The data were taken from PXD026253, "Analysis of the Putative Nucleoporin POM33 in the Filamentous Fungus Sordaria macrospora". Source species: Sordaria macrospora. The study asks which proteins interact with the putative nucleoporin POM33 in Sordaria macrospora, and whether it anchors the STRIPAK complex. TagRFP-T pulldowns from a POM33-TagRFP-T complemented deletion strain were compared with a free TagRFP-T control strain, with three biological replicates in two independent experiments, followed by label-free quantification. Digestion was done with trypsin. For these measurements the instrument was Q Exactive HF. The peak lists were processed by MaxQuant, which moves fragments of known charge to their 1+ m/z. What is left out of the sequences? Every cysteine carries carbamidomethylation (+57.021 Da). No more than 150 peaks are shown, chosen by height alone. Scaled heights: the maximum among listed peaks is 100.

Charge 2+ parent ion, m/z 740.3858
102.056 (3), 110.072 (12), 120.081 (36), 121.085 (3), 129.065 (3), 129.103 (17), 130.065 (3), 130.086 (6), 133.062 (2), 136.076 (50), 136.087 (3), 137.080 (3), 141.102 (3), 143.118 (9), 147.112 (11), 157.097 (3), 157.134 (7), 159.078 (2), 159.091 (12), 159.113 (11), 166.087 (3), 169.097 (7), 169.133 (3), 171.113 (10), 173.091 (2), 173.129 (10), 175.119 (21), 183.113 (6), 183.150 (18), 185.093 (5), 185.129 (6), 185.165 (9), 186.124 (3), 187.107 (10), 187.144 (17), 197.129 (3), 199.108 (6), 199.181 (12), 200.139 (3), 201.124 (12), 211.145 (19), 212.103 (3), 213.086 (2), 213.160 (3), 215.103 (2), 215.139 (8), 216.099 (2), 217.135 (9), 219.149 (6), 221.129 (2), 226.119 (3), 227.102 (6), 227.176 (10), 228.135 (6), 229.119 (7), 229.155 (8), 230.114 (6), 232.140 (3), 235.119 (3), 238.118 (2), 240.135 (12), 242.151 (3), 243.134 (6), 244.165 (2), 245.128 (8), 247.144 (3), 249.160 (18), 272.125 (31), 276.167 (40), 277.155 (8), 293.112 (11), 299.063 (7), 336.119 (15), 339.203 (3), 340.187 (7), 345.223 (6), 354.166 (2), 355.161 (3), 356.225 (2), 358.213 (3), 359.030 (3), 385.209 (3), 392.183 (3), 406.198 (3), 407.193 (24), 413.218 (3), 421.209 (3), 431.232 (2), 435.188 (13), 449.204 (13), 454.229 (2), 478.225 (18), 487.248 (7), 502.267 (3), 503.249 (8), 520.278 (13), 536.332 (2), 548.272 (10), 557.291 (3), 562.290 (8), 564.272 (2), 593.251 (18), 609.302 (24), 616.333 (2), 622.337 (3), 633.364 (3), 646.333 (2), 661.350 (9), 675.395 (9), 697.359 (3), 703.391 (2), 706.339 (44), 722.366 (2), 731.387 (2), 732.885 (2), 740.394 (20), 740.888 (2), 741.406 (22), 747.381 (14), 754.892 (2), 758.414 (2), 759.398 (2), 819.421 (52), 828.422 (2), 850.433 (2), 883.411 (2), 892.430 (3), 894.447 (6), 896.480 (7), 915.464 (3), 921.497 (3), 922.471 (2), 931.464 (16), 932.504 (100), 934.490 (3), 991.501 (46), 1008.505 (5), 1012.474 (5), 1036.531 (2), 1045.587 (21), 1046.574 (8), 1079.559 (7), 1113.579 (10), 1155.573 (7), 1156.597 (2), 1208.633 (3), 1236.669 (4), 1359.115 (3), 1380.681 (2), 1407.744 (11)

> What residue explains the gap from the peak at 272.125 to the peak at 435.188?
The step is 163.063; tyrosine (Y) has residue mass 163.063 and matches it.

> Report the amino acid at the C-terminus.
Arginine, written R.

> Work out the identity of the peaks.
y1 +R (175.119), y2 +T (276.167), y4 +SD (478.225), y5 +D (593.251), y6 +I (706.339), y7 +L (819.421), y8 +L (932.504), y9 +I (1045.587), b2 +VG (157.097), b3 +D (272.125), b4 +Y (435.188), b5 +I (548.272), b6 +L (661.350), a2 (129.103), a4 (407.193), a5 (520.278), a6 (633.364), precursor-H2O²⁺ (731.387), precursor²⁺ (740.394), GDY internal (336.119), DYI internal (392.183), GDYI internal (449.204), immonium Y (136.076), immonium Y 13C (137.080)

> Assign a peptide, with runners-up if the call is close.
  VGDYILLIDSDTR: 99%

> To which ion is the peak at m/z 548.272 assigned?
What appears at m/z 548.272 is b5, namely the first 5 residues (VGDYI), charge 1+.

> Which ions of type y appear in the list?
y1, y2, y4, y5, y6, y7, y8 and y9.

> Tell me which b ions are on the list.
b2, b3, b4, b5 and b6.

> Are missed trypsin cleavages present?
There are none.